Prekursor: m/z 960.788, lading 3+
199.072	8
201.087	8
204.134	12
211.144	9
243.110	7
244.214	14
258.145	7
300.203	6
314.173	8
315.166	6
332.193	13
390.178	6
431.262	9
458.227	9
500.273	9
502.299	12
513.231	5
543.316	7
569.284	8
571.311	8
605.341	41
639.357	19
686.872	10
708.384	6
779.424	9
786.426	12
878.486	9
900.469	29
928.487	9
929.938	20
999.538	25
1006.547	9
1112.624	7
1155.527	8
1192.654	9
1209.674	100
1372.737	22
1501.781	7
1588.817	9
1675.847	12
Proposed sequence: LAESGIDNSC[Carbamidomethyl]SASSEYPIVNFHAVQGK
Conf.: 99%
Modified residues: carbamidomethylation on C10; Elemental formula: C123H190N34O44S; Calculated monoisotopic mass: 2879.3396 Da; Share of listed intensity explained: 80%; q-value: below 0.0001; Residues the ladder does not order: L1-E3, S4-G5, D7-A12, G26-K27
Peak assignments:
201.09 internal AE
204.13 y2
211.14 internal PI
258.15 internal SGI
314.17 b3
315.17 y3-NH3
332.19 y3
431.26 y4
458.23 b5
500.27 y9++
502.30 y5
543.32 a6
571.31 b6
605.34 y11++
639.36 y6
686.87 y12++
708.38 internal PIVNFH
786.43 y7
900.47 y8
999.54 y9
1112.62 y10
1155.53 y21++
1192.65 y11-NH3
1209.67 y11
1372.74 y12
1501.78 y13
1588.82 y14
1675.85 y15

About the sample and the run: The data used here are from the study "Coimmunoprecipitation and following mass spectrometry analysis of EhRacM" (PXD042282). Species sampled: Entamoeba histolytica HM-1:IMSS. Recorded for this sample: strain: HM-1:IMSS; material: trophozoites; genotype: empty vector (pEhEx-HA mock); treatment: DSP crosslinking; medium: BIS medium; extract: anti-HA co-immunoprecipitation eluate. The proteins underwent trypsin digestion. Measured on Orbitrap Fusion Lumos.